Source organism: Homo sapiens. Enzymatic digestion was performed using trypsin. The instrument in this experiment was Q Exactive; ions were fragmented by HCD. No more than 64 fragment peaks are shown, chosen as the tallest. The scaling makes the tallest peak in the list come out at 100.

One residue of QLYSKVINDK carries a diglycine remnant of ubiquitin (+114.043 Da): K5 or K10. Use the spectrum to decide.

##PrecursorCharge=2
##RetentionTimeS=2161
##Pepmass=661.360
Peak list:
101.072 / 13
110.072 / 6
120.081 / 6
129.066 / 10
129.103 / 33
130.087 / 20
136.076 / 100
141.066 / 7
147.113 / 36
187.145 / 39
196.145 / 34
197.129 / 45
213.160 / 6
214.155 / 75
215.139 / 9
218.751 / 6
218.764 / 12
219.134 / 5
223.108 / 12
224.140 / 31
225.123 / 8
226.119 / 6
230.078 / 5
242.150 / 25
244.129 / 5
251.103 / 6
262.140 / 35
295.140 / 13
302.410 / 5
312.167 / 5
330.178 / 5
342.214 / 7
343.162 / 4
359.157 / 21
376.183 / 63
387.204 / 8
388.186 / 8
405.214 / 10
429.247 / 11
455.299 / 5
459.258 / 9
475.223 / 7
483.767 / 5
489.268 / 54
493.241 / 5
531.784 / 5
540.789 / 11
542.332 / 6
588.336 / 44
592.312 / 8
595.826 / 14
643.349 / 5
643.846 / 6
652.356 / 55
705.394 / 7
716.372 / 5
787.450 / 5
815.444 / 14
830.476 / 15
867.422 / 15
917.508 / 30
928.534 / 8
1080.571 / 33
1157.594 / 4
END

The position is K5, as in QLYSK[GG]VINDK. K5 fits y1 at 147.113, y4 at 489.268 and y5 at 588.336; the alternative, K10, fails to.

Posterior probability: 99%
Fragment ions:
mz,ion
147.113,y1
262.140,y2
376.183,y3
489.268,y4
588.336,y5
830.476,y6
917.508,y7
459.258,y7^2
1080.571,y8
540.789,y8^2
242.150,b2
405.214,b3
129.103,y1-18
130.087,y1-17
244.129,y2-18
359.157,y3-17
531.784,y8-18^2
224.140,b2-18
225.123,b2-17
387.204,b3-18
388.186,b3-17
475.223,b4-17
716.372,b5-18
815.444,b6-18
928.534,b7-18
1157.594,b9-18
101.072,a1
214.155,a2
652.356,p-18^2
213.160,VI internal
223.108,YS-28 internal
230.078,ND internal
251.103,YS internal
312.167,SK[GG]-18 internal
330.178,SK[GG] internal
342.214,K[GG]V internal
343.162,IND internal
429.247,SK[GG]V internal
455.299,K[GG]VI internal
493.241,YSK[GG] internal
542.332,SK[GG]VI internal
592.312,YSK[GG]V internal
136.076,Y immonium